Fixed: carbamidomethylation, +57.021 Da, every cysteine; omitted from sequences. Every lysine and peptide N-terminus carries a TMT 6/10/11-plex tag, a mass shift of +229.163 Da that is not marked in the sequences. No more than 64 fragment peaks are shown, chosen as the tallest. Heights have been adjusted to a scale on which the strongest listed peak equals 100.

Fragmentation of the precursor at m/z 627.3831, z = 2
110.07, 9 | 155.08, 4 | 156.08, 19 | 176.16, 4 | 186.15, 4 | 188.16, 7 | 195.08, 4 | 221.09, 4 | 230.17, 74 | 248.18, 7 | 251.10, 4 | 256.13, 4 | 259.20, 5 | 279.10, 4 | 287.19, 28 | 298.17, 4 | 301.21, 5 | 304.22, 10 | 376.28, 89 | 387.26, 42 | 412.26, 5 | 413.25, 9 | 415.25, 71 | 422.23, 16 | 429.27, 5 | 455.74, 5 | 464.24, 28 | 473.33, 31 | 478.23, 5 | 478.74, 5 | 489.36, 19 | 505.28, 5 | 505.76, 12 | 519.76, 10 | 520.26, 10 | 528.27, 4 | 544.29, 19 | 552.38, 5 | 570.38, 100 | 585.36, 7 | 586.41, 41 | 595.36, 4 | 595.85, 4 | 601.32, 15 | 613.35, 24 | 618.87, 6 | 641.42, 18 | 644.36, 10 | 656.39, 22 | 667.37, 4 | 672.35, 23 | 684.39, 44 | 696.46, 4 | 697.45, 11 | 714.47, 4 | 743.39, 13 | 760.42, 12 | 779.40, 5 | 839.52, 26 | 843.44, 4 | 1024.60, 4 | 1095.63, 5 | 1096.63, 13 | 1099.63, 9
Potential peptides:
1) GQPTAPPK	confident, 99%
Precursor error: -2.3 ppm
Matched intensity: 57%
Bond coverage: 6 of 7
Observed mass: 1252.752 Da
Peak annotations:
110.07, 9 none | 155.08, 4 none | 156.08, 19 none | 176.16, 4 none | 186.15, 4 none | 188.16, 7 none | 195.08, 4 none | 221.09, 4 none | 230.17, 74 cleaved tag | 248.18, 7 none | 251.10, 4 none | 256.13, 4 none | 259.20, 5 a(1) | 279.10, 4 none | 287.19, 28 b(1) | 298.17, 4 none | 301.21, 5 none | 304.22, 10 none | 376.28, 89 y(1) | 387.26, 42 a(2) | 412.26, 5 none | 413.25, 9 none | 415.25, 71 b(2) | 422.23, 16 none | 429.27, 5 none | 455.74, 5 none | 464.24, 28 none | 473.33, 31 y(2) | 478.23, 5 none | 478.74, 5 none | 489.36, 19 none | 505.28, 5 none | 505.76, 12 none | 519.76, 10 none | 520.26, 10 none | 528.27, 4 none | 544.29, 19 none | 552.38, 5 y(3)-H2O | 570.38, 100 y(3) | 585.36, 7 a(4) | 586.41, 41 none | 595.36, 4 none | 595.85, 4 none | 601.32, 15 none | 613.35, 24 b(4) | 618.87, 6 precursor-NH3++ | 641.42, 18 y(4) | 644.36, 10 none | 656.39, 22 a(5) | 667.37, 4 none | 672.35, 23 none | 684.39, 44 b(5) | 696.46, 4 none | 697.45, 11 none | 714.47, 4 none | 743.39, 13 none | 760.42, 12 none | 779.40, 5 none | 839.52, 26 y(6) | 843.44, 4 none | 1024.60, 4 none | 1095.63, 5 none | 1096.63, 13 none | 1099.63, 9 none

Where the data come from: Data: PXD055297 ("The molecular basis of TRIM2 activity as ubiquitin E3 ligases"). Species in the dataset: Homo sapiens and Mus musculus. Sample details: method: TMT isobaric labelling, high pH reversed-phase fractionation, nanoLC-MS/MS DDA; fraction: fraction 10. For digestion, trypsin was used. The fragmentation method was HCD.